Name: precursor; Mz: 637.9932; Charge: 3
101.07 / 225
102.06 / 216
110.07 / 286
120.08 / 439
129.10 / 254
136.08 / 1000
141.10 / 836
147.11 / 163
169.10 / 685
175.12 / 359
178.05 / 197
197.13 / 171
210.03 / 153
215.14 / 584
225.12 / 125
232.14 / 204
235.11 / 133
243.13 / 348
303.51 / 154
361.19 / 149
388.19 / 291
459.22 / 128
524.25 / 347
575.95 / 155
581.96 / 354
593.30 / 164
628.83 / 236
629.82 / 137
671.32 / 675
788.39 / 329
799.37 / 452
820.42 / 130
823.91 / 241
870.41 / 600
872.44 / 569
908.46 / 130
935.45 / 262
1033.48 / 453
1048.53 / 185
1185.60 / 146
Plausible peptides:
- PAPATAFAHLDSTTNLER	probable, 90%
Theoretical neutral mass: 1910.9486 Da | Precursor error: +4.8 ppm | Share of listed intensity explained: 42% | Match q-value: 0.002 | Neutral mass: 1910.958 Da | Termini: one end was not made by the enzyme
Peak assignments:
141.10 → a2
169.10 → b2
872.44 → y16^2+
120.08 → immonium F
175.12 → y1
581.96 → y16^3+
788.39 → y14^2+
110.07 → immonium H
935.45 → y8
823.91 → y15^2+
102.06 → immonium E
1048.53 → y9
593.30 → y10^2+
1185.60 → y10
820.42 → y7
459.22 → y8-H2O^2+

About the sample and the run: The sample was prepared from Cohnella sp. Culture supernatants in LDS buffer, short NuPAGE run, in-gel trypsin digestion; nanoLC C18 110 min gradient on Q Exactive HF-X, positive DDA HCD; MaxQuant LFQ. Sample conditions: strain: 56 VKM B-36720; genome: JAZDQE000000000; material: culture supernatant (secretome); extract: in-gel tryptic digest. Proteolysis was carried out with trypsin. Fragmentation by HCD.